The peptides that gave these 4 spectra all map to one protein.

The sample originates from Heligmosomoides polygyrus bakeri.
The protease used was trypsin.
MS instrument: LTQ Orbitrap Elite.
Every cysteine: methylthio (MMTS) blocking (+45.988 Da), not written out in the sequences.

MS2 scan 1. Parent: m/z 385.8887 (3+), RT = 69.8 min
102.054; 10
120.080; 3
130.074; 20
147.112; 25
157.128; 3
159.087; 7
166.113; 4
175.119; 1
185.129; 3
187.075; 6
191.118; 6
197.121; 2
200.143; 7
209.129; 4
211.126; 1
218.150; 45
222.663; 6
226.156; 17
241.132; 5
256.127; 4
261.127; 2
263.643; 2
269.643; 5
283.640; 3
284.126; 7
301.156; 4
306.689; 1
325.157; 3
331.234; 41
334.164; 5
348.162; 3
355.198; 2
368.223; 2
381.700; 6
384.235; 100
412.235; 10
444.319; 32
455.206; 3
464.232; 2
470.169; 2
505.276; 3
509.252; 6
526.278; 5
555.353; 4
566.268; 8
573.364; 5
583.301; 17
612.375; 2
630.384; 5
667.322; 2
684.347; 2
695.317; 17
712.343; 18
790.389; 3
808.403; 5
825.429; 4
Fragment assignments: 147.112: y1+; 218.150: y2+; 331.234: y3+; 444.319: y4+; 222.663: y4++; 573.364: y5+; 630.384: y6+; 226.156: b2+; 412.235: b3+; 526.278: b4+; 263.643: b4++; 583.301: b5+; 712.343: b6+; 825.429: b7+; 505.276: b9++; 555.353: y5-H2O+; 612.375: y6-H2O+; 306.689: y6-H2O++; 209.129: b2-NH3+; 509.252: b4-NH3+; 566.268: b5-NH3+; 283.640: b5-NH3++; 695.317: b6-NH3+; 348.162: b6-NH3++; 808.403: b7-NH3+; 684.347: a6+; 185.129: internal-LA; 455.206: internal-PWNG; 102.054: imm E
First choice: KPWNGELLAK [99%]

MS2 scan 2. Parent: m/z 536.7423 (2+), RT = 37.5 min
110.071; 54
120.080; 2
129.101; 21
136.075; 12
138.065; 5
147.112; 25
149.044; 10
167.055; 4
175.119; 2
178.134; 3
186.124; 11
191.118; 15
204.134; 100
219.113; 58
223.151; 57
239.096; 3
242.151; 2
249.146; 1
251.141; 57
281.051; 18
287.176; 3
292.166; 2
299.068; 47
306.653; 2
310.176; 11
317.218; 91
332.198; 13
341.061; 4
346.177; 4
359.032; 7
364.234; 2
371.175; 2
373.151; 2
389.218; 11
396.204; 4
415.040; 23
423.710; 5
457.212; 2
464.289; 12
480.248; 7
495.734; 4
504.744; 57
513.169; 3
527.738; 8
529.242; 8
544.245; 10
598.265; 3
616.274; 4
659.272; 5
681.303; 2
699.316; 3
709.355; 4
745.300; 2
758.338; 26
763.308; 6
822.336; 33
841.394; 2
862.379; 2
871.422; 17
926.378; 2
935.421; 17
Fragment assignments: 147.112: y1+; 310.176: y2+; 457.212: y3+; 544.245: y4+; 659.272: y5+; 822.336: y6+; 935.421: y7+; 529.242: b4+; 616.274: b5+; 763.308: b6+; 926.378: b7+; 129.101: y1-H2O+; 292.166: y2-H2O+; 480.248: y4-CH4SO+; 758.338: y6-CH4SO+; 871.422: y7-CH4SO+; 396.204: b3-H2O+; 598.265: b5-H2O+; 699.316: b6-CH4SO+; 745.300: b6-H2O+; 373.151: b6-H2O++; 862.379: b7-CH4SO+; 504.744: p-CH4SO++; 527.738: p-H2O++; 513.169: internal-YDSM(+15.99); 110.071: imm H; 136.075: imm Y
First choice: HLYDSM(+15.99)YK [99%]

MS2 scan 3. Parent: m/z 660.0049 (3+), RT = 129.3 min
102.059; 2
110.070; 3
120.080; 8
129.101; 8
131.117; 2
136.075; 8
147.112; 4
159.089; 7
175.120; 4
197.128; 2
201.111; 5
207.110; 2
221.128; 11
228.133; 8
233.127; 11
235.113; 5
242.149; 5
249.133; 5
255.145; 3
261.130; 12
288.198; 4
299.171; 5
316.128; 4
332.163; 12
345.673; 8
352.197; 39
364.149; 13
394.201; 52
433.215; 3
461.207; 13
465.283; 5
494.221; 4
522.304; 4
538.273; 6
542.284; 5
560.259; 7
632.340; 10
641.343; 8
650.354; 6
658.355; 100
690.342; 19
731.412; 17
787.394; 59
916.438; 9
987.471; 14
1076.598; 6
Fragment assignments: 175.120: y1+; 494.221: y4+; 690.342: y6+; 345.673: y6++; 787.394: y7+; 394.201: y7++; 916.438: y8+; 987.471: y9+; 228.133: b2+; 299.171: b3+; 632.340: b6+; 731.412: b7+; 197.128: internal-VP; 364.149: internal-YAE; 136.075: imm Y
First choice: VQAYLGVPYAEPPVGCLR [99%]

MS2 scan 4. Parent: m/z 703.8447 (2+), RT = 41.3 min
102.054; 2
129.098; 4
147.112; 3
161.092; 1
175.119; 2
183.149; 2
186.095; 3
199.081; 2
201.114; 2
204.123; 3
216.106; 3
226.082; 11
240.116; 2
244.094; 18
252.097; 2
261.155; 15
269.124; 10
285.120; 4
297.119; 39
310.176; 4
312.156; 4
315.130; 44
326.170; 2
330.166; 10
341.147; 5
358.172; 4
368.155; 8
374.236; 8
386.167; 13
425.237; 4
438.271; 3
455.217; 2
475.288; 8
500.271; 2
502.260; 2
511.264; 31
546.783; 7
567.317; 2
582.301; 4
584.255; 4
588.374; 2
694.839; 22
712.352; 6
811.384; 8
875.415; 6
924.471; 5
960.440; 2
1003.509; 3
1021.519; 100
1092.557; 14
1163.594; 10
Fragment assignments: 147.112: y1+; 310.176: y2+; 438.271: y3+; 567.317: y4+; 811.384: y6+; 924.471: y7+; 1021.519: y8+; 511.264: y8++; 1092.557: y9+; 546.783: y9++; 1163.594: y10+; 582.301: y10++; 244.094: b2+; 315.130: b3+; 386.167: b4+; 1003.509: y8-H2O+; 502.260: y8-H2O++; 226.082: b2-H2O+; 297.119: b3-H2O+; 368.155: b4-H2O+; 102.054: a1+; 358.172: a4+; 694.839: p-H2O++; 326.170: internal-PLD; 455.217: internal-PLDE; 584.255: internal-PLDEE; 712.352: internal-PLDEEK
First choice: ENAAPLDEEKYK [99%]

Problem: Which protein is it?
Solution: Carboxylic ester hydrolase (ACE-1, F6LW93).

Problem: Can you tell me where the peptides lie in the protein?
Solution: VQAYLGVPYAEPPVGCLR (48-65), KPWNGELLAK (74-83), HLYDSMYK (329-336), ENAAPLDEEKYK (379-390).

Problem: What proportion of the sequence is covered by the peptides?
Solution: Coverage 8% (48/580 residues).